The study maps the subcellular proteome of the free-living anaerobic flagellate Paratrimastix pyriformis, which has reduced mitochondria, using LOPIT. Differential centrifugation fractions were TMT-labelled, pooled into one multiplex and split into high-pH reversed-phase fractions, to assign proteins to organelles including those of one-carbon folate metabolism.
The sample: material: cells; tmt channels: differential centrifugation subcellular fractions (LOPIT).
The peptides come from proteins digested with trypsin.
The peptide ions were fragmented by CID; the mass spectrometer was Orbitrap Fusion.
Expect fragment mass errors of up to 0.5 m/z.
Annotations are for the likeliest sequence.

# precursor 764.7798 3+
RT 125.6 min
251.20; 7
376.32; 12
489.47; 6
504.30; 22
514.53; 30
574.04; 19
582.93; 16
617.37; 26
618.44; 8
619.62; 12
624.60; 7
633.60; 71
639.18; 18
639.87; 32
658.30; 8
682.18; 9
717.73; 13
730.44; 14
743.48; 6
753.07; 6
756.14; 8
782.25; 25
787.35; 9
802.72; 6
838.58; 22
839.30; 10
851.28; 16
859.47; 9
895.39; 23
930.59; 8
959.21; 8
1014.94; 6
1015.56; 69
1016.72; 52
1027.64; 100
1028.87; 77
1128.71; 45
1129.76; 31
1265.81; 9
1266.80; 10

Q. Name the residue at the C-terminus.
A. Lysine (K).

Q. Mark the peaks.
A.
y1 +K(tmt): 376.32
y2 +Q: 504.30
y3 +I: 617.37
y4 +I: 730.44
y5 +E: 859.47
y6 +A: 930.59
y7 +P: 1027.64
y7++: 514.53
y8++ +H: 582.93
y9++ +I: 639.87
b4: 658.30
b5 +E: 787.35
b7 +LD: 1015.56
b8 +I: 1128.71
b9 +H: 1265.81
b9++: 633.60
b10++ +P: 682.18
b11++ +A: 717.73
b12++ +E: 782.25
b13++ +I: 838.58
b14++ +I: 895.39
b15++ +Q: 959.21
y8-H2O++: 574.04
b9-H2O++: 624.60
y3 isotope: 618.44
b7 isotope: 1016.72
b8 isotope: 1129.76

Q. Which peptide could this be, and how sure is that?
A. (tmt)-SLVEELDIHPAEIIQK(tmt)
Estimated probability: 99%

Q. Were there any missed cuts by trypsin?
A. Zero missed sites.

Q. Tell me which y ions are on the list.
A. y1, y2, y3, y4, y5, y6, y7, y8 and y9.

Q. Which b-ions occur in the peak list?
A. b4, b5, b7, b8, b9, b10, b11, b12, b13, b14 and b15.